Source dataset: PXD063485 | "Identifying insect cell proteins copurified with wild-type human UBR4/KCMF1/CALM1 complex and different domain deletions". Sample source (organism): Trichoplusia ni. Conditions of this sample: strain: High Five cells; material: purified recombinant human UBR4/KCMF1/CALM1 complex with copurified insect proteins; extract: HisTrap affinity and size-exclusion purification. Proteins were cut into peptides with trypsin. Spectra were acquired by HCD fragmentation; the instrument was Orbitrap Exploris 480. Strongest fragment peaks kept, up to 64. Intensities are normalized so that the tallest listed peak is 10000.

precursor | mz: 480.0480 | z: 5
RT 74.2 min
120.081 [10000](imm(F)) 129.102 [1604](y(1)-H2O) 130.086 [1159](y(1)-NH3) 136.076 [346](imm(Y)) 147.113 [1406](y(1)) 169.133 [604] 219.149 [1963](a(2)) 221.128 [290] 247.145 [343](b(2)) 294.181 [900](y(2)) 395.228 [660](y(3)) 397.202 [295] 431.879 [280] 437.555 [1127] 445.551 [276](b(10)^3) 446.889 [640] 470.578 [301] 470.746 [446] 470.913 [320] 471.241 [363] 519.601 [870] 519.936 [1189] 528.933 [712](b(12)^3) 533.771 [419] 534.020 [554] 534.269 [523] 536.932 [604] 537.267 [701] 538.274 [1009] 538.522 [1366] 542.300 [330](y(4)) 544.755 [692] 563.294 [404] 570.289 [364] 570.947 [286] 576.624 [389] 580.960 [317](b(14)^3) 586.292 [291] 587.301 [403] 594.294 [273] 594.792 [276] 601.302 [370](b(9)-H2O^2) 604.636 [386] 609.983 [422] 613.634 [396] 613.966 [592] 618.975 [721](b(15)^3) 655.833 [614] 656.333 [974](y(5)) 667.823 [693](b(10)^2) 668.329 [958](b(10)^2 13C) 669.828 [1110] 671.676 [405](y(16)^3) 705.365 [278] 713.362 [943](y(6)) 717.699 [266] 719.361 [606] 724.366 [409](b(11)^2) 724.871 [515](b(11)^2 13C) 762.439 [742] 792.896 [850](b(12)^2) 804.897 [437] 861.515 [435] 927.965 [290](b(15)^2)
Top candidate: FVHSC[+57.0215]RYLRDIHVGNFTFK (confidence 0.99)
Modifications: carbamidomethylation on C5 | Calculated monoisotopic mass: 2395.2008 Da | Error: +1.2 ppm | Bonds covered: 11 of 18 | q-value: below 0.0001 | From protein: Pseudouridylate synthase 7 homolog (LOC113495350, A0A7E5VNC8) | Residues: 298-316 | Taxon: Trichoplusia ni